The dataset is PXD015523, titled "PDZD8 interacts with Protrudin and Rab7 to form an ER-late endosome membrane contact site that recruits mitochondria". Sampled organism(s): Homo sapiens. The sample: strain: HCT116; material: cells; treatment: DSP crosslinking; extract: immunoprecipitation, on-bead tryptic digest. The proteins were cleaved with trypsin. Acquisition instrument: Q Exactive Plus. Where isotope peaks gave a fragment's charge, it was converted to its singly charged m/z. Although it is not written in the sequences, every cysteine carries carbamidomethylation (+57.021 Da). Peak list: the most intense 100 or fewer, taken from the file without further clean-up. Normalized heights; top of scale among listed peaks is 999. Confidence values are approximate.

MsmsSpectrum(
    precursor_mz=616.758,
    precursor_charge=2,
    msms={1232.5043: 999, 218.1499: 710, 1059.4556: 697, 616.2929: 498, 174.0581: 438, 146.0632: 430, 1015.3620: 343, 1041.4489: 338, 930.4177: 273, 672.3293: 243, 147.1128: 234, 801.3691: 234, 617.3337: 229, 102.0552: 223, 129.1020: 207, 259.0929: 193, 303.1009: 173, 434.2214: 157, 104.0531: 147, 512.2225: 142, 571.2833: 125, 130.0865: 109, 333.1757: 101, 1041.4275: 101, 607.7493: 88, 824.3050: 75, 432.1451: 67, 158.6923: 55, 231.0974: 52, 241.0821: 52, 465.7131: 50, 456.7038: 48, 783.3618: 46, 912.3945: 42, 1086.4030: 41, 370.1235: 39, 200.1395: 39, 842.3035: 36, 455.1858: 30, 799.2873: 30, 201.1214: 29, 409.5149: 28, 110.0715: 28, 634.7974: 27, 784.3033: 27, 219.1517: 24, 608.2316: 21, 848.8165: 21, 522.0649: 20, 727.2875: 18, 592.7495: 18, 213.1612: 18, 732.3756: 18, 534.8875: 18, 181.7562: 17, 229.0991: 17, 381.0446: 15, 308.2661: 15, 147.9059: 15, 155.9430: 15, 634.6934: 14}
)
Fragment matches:
102.06	E immonium
104.05	M immonium
110.07	H immonium
129.10	y1-H2O
130.09	y1-NH3
146.06	a1
147.11	y1
174.06	b1
200.14	y2-H2O
201.12	y2-NH3
218.15	y2
219.15	y2+i
231.10	internal-ET
241.08	internal-EE-H2O
259.09	internal-EE
303.10	b2
333.18	y3
432.15	b3
434.22	y4
455.19	internal-THTD
456.70	y8-H2O(2+)
465.71	y8(2+)
571.28	y5
607.75	prec-H2O(2+)
672.33	y6
783.36	y7-H2O
799.29	b6
801.37	y7
912.39	y8-H2O
930.42	y8
1015.36	b8
1041.45	y9-H2O
1059.46	y9
1086.40	b9
1232.50	prec
Putative IDs: {"[+42.0106]-MEEETHTDAK": "99%"}
Modifications: acetylation on the N-terminus; Elemental formula: C49H77N13O22S; Share of listed intensity explained: 82%; Cleavages seen: 9 of 9; From protein: Exosome complex component RRP46 (EXOSC5, Q9NQT4); Residues: 1-10